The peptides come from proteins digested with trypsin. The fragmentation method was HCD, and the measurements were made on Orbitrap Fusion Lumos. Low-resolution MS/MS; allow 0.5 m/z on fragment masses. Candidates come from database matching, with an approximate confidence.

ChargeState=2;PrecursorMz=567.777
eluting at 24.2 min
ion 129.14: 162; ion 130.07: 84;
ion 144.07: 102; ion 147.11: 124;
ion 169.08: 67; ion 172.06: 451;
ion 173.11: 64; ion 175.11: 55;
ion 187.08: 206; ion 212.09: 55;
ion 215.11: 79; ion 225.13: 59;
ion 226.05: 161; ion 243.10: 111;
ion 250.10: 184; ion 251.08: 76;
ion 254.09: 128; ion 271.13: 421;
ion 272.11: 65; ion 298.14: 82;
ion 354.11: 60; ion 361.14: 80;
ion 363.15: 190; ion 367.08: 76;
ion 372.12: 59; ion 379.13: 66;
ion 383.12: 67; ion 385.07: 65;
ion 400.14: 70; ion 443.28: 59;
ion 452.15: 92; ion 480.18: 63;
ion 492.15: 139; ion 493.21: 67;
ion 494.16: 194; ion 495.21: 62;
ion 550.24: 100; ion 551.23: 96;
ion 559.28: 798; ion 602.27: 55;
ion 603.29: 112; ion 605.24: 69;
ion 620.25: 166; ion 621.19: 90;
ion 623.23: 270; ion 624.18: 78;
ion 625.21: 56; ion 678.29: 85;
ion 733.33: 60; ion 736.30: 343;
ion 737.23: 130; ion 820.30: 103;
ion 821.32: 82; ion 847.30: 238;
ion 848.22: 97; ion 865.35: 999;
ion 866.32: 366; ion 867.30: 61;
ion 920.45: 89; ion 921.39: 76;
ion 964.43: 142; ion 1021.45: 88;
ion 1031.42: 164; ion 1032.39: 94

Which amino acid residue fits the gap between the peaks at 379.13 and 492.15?
The spacing of 113.02 matches leucine or isoleucine (L/I), whose residue mass is 113.08.

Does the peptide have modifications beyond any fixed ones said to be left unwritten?
The answer is no.

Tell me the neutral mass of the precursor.
The value is 1133.539 Da, the product of (m/z − 1.00728) and 2.

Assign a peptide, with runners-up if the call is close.
QGESIQLECK (prob. 0.99)

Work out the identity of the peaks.
y2 at 250.10, y5 at 620.25, y1-H2O at 129.14, y4 at 492.15, y1 at 147.11, y5-NH3 at 603.29, y7 at 820.30, y5+i at 621.19, b3-NH3 at 298.14, y3-H2O at 361.14, y6²⁺ at 367.08, b2-NH3 at 169.08, y3 at 379.13, b4-NH3 at 385.07, y6 at 733.33, y5-H2O at 602.27